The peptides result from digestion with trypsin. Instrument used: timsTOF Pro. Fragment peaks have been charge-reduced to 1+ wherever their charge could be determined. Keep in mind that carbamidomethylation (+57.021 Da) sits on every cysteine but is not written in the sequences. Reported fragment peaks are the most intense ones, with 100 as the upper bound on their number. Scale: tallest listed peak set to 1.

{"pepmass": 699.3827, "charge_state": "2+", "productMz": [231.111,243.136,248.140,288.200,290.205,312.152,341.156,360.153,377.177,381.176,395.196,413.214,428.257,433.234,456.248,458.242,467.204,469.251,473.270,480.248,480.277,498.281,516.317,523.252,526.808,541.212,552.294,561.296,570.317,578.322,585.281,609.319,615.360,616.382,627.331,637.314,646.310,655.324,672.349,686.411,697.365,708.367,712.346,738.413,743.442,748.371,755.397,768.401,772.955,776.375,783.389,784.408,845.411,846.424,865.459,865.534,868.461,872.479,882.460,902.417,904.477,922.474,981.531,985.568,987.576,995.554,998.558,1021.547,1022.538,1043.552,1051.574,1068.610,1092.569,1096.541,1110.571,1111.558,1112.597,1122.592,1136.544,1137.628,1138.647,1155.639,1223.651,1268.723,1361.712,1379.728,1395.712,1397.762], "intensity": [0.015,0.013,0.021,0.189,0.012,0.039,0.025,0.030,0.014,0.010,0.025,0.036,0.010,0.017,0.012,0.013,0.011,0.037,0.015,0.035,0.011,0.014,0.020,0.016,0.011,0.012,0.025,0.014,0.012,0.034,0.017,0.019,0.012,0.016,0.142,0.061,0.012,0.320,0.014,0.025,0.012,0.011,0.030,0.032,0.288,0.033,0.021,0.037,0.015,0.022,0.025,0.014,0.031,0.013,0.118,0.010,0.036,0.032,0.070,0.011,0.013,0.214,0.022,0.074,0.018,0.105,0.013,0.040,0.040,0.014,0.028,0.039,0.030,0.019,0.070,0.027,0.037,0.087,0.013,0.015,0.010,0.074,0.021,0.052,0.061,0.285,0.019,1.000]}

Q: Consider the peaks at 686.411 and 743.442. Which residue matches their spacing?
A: The gap equals 57.031 and corresponds to glycine (G), which has a residue mass of 57.021.

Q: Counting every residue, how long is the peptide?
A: Length: 13 residues.

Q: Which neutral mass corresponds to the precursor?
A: 1396.751 Da, where the mass equals 2 times (m/z − 1.00728).

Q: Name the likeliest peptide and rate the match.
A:
1. [+42.0106]-VTSVEPGTPTVLR (probable)

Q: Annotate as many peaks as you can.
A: 243.136: b2, 288.200: y2, 312.152: b3-H2O, 578.322: y11++, 627.331: a6, 637.314: b6-H2O, 655.324: b6, 686.411: y6, 712.346: b7, 743.442: y7, 1051.574: y10-NH3, 1068.610: y10, 1092.569: b11-H2O, 1110.571: b11, 1137.628: y11-H2O, 1155.639: y11, 1223.651: b12, 1397.762: p

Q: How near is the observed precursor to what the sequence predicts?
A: A theoretical m/z of 699.3854 puts the error at -3.8 ppm.

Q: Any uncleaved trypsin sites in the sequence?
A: Zero missed sites.

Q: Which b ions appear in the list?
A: b2, b6, b7, b11 and b12.

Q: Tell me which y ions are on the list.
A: y2, y6, y7, y10 and y11.